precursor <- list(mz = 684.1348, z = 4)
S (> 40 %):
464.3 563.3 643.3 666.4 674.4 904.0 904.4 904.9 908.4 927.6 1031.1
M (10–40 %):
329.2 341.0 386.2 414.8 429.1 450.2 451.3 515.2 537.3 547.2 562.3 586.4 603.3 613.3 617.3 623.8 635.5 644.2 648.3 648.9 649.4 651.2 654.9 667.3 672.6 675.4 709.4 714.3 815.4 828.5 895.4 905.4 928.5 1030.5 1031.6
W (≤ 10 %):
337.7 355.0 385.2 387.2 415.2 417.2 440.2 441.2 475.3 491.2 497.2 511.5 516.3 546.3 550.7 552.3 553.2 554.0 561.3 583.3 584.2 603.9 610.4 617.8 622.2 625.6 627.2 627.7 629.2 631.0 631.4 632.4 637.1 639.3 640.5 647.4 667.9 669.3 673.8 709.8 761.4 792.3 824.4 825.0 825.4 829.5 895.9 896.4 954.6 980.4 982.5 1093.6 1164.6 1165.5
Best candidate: [TMTpro]-VAQAPGVPEAAAVTVAGLLAGAEGPGR
Confidence: secure
Alternative assignments: none close
Molecular formula: C114[13C]7H202N32[15N]2O37
Intensity explained: 36%
Protein match: RecD-like DNA helicase YrrC (KY5_1504, A0A291Q4J5)
Position in protein: 407-433
Neutral mass: 2732.510 Da
Order not shown by the fragments: V1-A2, P5-G6, P8-L19, G21-A22, P25-R27
Matched peaks: 329.2 (y3), 386.2 (y4), 515.2 (y5), 643.3 (y7), 714.3 (y8), 904.4 (y20^2+), 1031.1 (y23^2+), 475.3 (b2), 603.3 (b3), 674.4 (b4), 828.5 (b6), 927.6 (b7), 824.4 (b15-18^2+), 586.4 (y6 or b3-17), 387.2 (y4 iso1), 516.3 (y5 iso1), 644.2 (y7 iso1), 675.4 (b4 iso1), 829.5 (b6 iso1), 928.5 (b7 iso1)

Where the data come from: In terms of species, the sample is from Streptomyces formicae. Recorded for this sample: material: whole-cell biomass; medium: SFM agar; time: 5 days growth. The digestion used trypsin. For these measurements the instrument was Orbitrap Eclipse and fragmentation was done by CID. Fragment m/z values are accurate only to about 0.5.